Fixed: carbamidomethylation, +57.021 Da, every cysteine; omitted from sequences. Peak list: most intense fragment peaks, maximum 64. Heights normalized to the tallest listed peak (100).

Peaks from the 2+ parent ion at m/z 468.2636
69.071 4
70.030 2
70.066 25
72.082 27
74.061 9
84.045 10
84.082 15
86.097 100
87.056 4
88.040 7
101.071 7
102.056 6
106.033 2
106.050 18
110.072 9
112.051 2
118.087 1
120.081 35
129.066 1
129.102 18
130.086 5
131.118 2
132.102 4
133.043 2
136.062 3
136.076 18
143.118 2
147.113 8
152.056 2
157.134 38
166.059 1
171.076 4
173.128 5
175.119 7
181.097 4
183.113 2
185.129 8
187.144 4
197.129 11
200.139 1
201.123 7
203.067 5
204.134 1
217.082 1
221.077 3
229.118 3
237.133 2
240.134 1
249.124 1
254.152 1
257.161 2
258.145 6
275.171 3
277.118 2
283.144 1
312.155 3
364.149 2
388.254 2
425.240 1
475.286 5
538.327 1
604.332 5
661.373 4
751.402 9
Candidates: {"AIFESIQK": "good"}
Modified residues: none | Formula: C43H70N10O13 | Theoretical neutral mass: 934.5124 Da | Precursor error: +0.3 ppm | Intensity explained: 60% | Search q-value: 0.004 | Precursor neutral mass: 934.513 Da | Cleavage: one end was not made by the enzyme | Order taken from the database: A1-I2
Peaks accounted for: 147.113 -> y1; 275.171 -> y2; 388.254 -> y3; 475.286 -> y4; 604.332 -> y5; 751.402 -> y6; 185.129 -> b2; 129.102 -> y1-H2O; 130.086 -> y1-NH3; 257.161 -> y2-H2O; 258.145 -> y2-NH3; 157.134 -> a2; 173.128 -> internal SI-CO; 183.113 -> internal SI-H2O; 201.123 -> internal SI; 217.082 -> internal ES; 249.124 -> internal FE-CO; 277.118 -> internal FE; 364.149 -> internal FES; 84.045 -> immonium E-H2O; 84.082 -> immonium K-NH3; 86.097 -> immonium L/I; 101.071 -> immonium Q; 102.056 -> immonium E; 120.081 -> immonium F

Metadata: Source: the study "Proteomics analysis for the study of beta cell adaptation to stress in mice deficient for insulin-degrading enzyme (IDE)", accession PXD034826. Species sampled: Mus musculus. Islets (~100 per mouse) lysed in RIPA, ethanol-precipitated, reduced/alkylated (TCEP/CAA), trypsin digested; nanoLC on 50 cm C18 column, 180 min gradient, Q Exactive Plus, top-10 data-dependent HCD, triplicate injections. The sample: strain: NOD; material: pancreatic islets. Enzyme: trypsin. Processing: isotope clusters collapsed and converted to charge 1; other peaks left as measured.